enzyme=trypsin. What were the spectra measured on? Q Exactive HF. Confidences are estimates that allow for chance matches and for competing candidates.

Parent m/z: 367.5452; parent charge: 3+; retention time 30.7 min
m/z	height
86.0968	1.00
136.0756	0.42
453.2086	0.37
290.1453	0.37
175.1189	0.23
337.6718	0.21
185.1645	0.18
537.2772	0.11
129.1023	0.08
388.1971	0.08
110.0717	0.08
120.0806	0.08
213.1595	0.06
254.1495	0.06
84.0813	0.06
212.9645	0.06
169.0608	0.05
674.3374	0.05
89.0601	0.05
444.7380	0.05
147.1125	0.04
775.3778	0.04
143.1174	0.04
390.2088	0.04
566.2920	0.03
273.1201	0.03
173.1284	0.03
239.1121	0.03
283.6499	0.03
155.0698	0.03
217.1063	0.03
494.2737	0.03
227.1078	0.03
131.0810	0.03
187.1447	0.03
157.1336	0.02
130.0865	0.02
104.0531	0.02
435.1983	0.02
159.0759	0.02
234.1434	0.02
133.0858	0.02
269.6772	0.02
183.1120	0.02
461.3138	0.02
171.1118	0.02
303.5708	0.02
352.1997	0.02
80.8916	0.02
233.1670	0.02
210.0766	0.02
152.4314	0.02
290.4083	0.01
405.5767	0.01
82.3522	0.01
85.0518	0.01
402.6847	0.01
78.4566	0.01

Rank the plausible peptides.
{"LVLTHFSQR": "high, 99%"}

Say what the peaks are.
mz,ion
86.10,imm. L/I
110.07,imm. H
120.08,imm. F
175.12,y1
185.16,a2
213.16,b2
239.11,int TH
337.67,y5(2+)
352.20,int LTH
388.20,y6(2+)
390.21,y3
444.74,y7(2+)
494.27,y8(2+)
537.28,y4
674.34,y5
775.38,y6